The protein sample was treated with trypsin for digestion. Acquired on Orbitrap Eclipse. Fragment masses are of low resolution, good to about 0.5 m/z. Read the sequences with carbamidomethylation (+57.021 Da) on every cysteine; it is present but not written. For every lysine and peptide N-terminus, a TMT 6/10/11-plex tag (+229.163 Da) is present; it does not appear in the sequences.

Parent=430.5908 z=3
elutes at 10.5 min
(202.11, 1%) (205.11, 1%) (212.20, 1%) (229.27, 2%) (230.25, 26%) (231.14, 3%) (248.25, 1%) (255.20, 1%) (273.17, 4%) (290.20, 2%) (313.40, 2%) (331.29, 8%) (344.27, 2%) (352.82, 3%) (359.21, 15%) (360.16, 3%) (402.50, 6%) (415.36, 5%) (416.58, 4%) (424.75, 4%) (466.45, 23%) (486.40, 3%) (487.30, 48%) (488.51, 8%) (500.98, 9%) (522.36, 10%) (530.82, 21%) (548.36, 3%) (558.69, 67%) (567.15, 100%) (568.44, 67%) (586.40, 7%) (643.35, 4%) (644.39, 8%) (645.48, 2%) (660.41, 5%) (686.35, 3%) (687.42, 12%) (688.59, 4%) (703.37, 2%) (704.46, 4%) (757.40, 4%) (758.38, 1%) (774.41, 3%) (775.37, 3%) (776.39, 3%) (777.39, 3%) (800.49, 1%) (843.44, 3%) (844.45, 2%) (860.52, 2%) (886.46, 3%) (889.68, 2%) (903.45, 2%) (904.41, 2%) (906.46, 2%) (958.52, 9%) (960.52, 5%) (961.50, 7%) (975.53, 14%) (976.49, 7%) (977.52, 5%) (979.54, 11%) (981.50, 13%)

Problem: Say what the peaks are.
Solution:
ion	m/z
y4	704.46
y4 2+	352.82
y6	860.52
y7 2+	466.45
b1	359.21
b3	487.30
b4	586.40
b5	643.35
b6 2+	500.98
b7 2+	558.69
y2-NH3	273.17
y4-NH3	687.42
b4-H2O	568.44
a1	331.29
b1 M+1	360.16
y4-NH3 M+1	688.59

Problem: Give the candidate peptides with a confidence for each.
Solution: EAGVGKDR
Chance of being right: 99%
Runners-up: none in contention

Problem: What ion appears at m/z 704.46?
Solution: m/z 704.46 is assigned as y4, that is, the last 4 residues (GKDR), charge 1+.

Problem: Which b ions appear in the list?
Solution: b1, b3, b4, b5, b6 and b7.

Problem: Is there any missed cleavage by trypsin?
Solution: Cleavage did not occur after K6; the total is 1.